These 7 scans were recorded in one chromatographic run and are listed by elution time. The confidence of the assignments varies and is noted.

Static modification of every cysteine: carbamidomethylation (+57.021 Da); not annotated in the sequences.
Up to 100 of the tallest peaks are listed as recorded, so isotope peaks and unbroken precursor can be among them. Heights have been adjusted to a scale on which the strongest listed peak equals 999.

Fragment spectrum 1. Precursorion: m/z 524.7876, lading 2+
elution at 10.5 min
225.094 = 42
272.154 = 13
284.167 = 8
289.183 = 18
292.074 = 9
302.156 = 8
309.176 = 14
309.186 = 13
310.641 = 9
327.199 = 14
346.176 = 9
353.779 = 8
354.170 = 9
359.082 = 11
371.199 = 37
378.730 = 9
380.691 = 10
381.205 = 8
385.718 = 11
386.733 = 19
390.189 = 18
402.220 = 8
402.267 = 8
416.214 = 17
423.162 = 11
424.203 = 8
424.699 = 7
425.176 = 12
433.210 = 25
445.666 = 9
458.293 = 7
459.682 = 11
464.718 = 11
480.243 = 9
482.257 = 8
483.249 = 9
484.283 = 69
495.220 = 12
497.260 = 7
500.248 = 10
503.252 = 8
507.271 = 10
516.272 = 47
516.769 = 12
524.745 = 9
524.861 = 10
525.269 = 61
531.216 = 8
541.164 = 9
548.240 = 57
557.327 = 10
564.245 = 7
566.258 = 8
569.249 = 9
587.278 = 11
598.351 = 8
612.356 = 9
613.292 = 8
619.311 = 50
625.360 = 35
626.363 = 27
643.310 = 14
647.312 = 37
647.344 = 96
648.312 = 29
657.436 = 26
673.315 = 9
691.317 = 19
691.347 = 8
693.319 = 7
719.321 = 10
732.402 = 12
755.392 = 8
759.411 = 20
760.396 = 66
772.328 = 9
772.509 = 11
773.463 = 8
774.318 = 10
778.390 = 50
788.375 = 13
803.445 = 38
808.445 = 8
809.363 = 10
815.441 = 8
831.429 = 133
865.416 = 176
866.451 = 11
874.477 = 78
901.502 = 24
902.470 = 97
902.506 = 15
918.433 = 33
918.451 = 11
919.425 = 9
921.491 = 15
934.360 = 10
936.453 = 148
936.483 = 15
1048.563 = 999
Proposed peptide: FEDRVIAAK
Certainty: confident, 99%
Formula: C47H77N13O14 | Mass error: -10.1 ppm | Order taken from the database: none
Matched peaks: 272.154 (y3-NH3), 289.183 (y3), 386.733 (y7²⁺), 402.267 (y4), 416.214 (b7²⁺), 516.272 (p-NH3²⁺), 516.769 (p-NH3²⁺ 13C), 531.216 (b4-NH3), 548.240 (b4), 619.311 (a5), 647.312 (b5), 648.312 (b5 13C), 657.436 (y6), 732.402 (a6), 760.396 (b6), 831.429 (b7), 901.502 (y8), 902.470 (b8), 902.506 (y8 13C), 1048.563 (p)

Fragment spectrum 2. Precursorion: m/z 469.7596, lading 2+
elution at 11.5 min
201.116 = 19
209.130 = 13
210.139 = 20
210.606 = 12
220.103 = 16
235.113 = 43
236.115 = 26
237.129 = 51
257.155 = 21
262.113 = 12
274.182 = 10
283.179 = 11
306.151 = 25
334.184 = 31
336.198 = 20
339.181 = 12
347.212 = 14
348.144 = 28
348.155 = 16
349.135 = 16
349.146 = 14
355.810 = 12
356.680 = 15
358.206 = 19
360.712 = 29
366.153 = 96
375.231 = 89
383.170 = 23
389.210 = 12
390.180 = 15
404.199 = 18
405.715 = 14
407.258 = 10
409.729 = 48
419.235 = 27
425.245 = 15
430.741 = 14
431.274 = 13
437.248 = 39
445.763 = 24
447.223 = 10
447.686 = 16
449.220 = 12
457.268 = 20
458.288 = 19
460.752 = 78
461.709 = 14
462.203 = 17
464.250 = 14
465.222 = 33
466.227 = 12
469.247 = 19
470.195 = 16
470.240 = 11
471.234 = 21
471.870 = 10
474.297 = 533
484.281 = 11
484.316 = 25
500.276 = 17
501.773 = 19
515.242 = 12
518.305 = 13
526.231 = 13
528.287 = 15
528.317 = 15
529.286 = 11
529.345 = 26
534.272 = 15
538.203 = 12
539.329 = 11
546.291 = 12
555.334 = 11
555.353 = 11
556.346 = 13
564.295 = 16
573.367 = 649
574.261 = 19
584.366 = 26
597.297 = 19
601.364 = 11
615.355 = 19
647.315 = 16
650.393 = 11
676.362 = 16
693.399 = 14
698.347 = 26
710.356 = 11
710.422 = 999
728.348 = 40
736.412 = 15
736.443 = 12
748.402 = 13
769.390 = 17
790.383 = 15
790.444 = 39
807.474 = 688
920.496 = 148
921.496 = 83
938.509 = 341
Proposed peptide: none found

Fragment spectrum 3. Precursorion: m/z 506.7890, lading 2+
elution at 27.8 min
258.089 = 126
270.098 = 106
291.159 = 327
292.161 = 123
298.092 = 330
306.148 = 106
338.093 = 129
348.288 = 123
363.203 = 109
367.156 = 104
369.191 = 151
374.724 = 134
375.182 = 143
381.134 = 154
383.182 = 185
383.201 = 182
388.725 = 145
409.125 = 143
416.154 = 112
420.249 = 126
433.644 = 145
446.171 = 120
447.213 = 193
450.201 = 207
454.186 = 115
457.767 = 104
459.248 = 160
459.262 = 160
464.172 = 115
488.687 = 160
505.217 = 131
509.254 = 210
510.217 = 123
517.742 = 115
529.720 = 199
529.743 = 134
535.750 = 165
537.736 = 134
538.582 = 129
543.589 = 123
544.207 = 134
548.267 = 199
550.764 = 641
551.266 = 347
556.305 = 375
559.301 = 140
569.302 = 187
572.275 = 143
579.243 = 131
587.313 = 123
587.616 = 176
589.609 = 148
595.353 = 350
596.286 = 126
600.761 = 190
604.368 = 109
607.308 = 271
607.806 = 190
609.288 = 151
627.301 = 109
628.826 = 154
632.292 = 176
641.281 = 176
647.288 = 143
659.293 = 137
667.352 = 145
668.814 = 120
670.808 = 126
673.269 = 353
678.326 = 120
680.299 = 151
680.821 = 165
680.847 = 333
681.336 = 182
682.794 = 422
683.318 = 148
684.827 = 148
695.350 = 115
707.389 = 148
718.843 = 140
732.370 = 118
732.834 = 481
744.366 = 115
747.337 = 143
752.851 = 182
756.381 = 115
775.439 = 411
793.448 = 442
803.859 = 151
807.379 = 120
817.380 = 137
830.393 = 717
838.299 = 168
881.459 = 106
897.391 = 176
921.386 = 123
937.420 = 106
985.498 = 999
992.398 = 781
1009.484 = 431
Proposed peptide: no reliable match

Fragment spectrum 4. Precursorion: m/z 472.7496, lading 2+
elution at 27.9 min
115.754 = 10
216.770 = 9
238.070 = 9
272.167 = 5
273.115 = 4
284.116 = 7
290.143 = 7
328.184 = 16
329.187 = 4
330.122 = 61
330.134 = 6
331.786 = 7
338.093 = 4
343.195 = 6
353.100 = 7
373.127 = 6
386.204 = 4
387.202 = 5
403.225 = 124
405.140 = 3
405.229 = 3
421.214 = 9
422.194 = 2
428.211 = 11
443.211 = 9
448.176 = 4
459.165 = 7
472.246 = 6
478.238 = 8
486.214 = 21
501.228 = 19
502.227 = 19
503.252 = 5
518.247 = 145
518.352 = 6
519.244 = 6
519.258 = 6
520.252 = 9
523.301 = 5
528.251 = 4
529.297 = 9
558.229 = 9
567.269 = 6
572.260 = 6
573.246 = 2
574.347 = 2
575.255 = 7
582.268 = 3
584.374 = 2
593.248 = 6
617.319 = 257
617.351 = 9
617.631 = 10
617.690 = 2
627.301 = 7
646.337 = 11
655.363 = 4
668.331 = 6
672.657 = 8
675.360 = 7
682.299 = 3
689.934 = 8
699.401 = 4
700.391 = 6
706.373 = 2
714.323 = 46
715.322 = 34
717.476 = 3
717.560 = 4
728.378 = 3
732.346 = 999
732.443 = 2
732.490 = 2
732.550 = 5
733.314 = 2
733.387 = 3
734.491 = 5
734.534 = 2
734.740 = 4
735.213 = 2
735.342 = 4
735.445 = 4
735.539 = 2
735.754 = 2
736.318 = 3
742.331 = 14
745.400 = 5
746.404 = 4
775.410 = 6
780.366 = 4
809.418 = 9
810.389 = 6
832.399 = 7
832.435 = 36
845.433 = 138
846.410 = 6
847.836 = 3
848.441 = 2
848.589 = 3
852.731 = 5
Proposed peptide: VIDVDLDR
Certainty: tentative, 45%
Other candidates: VLDVDLDR [tentative, 45%]
Matched peaks under the best match: 273.115 (y2-NH3), 290.143 (y2), 328.184 (b3), 329.187 (b3 13C), 386.204 (y3-NH3), 403.225 (y3), 443.211 (internal IDVD), 501.228 (y4-NH3), 518.247 (y4), 617.319 (y5), 655.363 (b6), 714.323 (y6-H2O), 715.322 (y6-H2O 13C), 732.346 (y6), 845.433 (y7)

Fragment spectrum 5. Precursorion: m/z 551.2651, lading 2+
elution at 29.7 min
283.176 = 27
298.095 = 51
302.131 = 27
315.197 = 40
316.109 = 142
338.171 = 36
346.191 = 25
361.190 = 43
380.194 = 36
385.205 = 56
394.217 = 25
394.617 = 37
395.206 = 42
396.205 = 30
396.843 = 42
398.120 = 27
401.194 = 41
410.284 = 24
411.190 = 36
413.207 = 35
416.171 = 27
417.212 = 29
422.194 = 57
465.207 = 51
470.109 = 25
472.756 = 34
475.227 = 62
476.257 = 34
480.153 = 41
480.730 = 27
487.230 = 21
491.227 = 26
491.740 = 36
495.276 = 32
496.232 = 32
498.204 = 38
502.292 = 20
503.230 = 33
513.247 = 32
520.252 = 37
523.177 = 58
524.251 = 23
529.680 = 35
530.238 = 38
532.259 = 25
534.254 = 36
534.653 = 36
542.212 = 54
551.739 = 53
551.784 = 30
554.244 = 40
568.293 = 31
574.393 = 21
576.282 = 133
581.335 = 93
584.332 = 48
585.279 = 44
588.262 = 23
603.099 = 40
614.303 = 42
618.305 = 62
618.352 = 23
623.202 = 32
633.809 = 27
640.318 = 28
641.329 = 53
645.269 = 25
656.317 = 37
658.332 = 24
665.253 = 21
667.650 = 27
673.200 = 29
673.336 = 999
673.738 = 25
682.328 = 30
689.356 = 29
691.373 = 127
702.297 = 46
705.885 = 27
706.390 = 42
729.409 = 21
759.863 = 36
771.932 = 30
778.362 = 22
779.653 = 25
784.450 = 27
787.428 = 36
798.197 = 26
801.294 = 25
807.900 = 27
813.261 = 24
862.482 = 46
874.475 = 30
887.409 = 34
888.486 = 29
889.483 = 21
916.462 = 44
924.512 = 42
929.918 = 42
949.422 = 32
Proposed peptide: unknown

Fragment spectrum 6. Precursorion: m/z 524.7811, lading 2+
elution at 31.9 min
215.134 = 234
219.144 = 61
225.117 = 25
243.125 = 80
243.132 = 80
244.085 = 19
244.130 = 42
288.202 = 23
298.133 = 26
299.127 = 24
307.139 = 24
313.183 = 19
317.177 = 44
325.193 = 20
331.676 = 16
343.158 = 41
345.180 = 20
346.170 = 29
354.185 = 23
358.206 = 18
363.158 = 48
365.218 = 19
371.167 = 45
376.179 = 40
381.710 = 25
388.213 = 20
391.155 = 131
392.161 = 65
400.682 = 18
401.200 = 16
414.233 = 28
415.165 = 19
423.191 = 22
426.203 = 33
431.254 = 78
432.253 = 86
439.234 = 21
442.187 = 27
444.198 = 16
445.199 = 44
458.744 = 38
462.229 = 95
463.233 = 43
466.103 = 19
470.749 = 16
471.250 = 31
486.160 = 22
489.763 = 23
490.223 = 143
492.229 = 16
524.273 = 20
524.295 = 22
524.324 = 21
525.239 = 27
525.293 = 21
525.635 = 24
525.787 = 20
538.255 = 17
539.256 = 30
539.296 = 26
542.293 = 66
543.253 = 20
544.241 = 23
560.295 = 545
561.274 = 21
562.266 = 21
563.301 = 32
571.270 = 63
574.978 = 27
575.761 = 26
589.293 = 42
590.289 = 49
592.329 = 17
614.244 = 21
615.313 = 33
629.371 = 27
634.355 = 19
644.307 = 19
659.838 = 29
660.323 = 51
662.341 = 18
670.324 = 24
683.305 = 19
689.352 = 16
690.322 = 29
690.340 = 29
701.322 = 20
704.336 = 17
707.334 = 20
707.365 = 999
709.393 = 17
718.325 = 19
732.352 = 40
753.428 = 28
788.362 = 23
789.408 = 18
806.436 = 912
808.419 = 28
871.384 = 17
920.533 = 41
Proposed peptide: no reliable match

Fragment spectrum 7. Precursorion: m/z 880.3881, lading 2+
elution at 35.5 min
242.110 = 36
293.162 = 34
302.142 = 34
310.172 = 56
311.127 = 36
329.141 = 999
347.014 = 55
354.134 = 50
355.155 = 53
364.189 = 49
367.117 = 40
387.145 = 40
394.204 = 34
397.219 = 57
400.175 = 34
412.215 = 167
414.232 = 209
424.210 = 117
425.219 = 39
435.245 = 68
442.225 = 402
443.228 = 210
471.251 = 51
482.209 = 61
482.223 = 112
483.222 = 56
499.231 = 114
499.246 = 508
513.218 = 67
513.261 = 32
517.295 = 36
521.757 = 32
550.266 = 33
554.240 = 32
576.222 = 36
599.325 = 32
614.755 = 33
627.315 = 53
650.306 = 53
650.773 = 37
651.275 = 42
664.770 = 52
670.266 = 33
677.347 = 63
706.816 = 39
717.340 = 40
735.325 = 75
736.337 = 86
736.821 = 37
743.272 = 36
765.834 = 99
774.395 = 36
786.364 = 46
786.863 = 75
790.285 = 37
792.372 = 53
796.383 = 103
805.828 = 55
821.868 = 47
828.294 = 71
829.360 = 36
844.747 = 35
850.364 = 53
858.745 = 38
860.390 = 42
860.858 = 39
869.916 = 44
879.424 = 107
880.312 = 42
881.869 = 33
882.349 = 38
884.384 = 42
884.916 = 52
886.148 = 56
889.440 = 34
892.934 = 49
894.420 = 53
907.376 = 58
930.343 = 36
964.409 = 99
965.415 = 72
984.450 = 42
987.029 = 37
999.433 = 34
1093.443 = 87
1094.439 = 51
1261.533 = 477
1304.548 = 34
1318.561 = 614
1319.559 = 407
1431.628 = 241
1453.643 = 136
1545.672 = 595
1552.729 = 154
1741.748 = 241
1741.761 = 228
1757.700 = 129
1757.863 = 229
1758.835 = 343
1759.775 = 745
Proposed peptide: unidentified

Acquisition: The peptides come from proteins digested with trypsin.